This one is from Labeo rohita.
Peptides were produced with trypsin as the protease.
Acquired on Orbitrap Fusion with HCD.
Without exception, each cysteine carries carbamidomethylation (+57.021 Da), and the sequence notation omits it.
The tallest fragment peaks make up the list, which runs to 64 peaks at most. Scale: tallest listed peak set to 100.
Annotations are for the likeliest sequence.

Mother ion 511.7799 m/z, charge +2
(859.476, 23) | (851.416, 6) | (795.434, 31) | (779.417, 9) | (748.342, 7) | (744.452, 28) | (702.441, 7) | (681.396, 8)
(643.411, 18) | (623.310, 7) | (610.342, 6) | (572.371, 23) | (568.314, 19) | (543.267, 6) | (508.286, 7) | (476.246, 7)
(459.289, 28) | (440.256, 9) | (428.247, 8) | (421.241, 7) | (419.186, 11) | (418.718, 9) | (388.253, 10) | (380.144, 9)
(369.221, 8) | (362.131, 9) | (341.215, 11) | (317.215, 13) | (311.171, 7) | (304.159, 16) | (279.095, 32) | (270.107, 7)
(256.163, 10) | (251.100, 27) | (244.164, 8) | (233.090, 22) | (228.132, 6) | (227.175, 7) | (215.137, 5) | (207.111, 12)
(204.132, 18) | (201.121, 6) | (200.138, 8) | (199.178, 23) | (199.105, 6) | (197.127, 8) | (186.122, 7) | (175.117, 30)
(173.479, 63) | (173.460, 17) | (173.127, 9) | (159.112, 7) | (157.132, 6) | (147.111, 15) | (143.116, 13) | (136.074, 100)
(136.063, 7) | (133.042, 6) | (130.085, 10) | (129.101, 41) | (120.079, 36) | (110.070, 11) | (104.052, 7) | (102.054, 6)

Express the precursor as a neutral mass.
Mass (neutral) 1021.545 Da, computed as (m/z − 1.00728) × 2.

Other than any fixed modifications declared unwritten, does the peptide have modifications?
None.

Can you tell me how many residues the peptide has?
Residue count: 10.

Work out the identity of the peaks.
y1 at 147.111, y2 at 204.132, y3 at 317.215, y4 at 388.253, y5 at 459.289, y6 at 572.371, y7 at 643.411, y8 at 744.452, y9 at 859.476, b2 at 279.095, b3 at 380.144, y1-H2O at 129.101, y1-NH3 at 130.085, y2-H2O at 186.122, y9-H2O(2+) at 421.241, b3-H2O at 362.131, a2 at 251.100, int AIA at 256.163, Y immonium at 136.074

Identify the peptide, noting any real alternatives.
YDTAIAALGK
Conf.: confident
Likely interfering peptide: LLNIQAPPR, charge 2, m/z 511.31; its peaks: y1 at 175.117, b2 at 227.175, b3 at 341.215, y3 at 369.221, y4 at 440.256, y5 at 568.314, y6 at 681.396